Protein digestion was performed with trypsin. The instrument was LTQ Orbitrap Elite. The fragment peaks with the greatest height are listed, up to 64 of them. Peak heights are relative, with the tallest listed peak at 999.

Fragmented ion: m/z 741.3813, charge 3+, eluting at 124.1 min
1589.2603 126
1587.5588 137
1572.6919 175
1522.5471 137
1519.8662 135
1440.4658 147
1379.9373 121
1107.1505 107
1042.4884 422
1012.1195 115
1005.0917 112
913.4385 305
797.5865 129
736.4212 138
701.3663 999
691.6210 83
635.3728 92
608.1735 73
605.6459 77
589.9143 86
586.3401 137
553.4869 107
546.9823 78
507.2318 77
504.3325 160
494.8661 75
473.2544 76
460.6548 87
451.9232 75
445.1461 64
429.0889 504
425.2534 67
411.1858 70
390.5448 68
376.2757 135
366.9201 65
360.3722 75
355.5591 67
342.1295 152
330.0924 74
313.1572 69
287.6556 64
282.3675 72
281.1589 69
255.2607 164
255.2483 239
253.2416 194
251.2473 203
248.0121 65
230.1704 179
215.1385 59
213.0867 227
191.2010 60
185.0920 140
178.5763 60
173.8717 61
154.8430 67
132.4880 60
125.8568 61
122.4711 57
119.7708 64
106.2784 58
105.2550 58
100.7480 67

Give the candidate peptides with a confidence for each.
[TMT6plex]-DQLDPDELETTTMQK[TMT6plex]
Probability correct: 99%

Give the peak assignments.
376.2757 y1 | 504.3325 y2 | 635.3728 y3 | 736.4212 y4 | 473.2544 b2 | 586.3401 b3 | 701.3663 b4 | 913.4385 b6 | 1042.4884 b7 | 342.1295 int(PDE) | 230.1704 cleaved tag

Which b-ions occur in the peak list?
b2, b3, b4, b6 and b7.

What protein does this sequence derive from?
UDP-glucose ceramide glucosyltransferase-like 1 (A0A3Q2CD61), residues 633 to 647 (other genes whose proteins hold it: 1).

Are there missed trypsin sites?
None were missed.

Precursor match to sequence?
Calculation gives m/z 741.3803, hence an error of +1.4 ppm.